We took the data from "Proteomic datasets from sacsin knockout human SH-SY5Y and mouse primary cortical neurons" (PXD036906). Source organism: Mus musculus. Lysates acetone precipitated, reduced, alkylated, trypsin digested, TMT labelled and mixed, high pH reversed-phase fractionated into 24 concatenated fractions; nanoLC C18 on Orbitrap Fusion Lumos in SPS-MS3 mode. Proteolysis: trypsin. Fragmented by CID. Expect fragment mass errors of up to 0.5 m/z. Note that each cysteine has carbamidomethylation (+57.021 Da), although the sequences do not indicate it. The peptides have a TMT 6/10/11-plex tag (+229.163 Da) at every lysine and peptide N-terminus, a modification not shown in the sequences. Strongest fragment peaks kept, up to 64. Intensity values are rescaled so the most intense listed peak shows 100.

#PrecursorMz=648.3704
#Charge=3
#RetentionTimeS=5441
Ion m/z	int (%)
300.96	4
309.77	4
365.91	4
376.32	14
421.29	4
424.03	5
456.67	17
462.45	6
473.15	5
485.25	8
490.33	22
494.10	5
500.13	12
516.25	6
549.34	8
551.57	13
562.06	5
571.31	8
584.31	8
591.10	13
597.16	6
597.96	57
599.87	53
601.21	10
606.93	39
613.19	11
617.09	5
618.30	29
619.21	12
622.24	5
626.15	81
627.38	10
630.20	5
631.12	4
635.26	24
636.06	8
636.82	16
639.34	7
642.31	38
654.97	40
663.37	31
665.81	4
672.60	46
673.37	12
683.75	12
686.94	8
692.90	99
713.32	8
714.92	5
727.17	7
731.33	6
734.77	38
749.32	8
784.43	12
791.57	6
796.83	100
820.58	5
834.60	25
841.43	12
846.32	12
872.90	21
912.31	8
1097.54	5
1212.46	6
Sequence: GALLEQAGQDIQNK (high, 99%)
Modifications: only the fixed ones; Elemental formula: C78[13C]8H145N21[15N]2O27; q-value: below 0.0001; Protein match: Capping protein, Arp2/3 and myosin-I linker protein 3 (Carmil3, Q3UFQ8); Protein positions: 812-825; Protein's organism: Mus musculus; Order taken from the database: G1-L4
Fragment annotation: 309.77 = y3^2+; 376.32 = y1; 456.67 = b7^2+; 485.25 = b8^2+; 490.33 = y2; 516.25 = y7^2+; 549.34 = b9^2+; 584.31 = b4; 597.96 = b10-H2O^2+; 606.93 = b10^2+; 618.30 = y3; 619.21 = y3 iso1; 642.31 = precursor-H2O^3+; 663.37 = b11^2+; 713.32 = b5; 731.33 = y4; 784.43 = b13^2+ or y12-H2O^2+; 841.43 = b6; 846.32 = y5; 912.31 = b7; 1097.54 = b9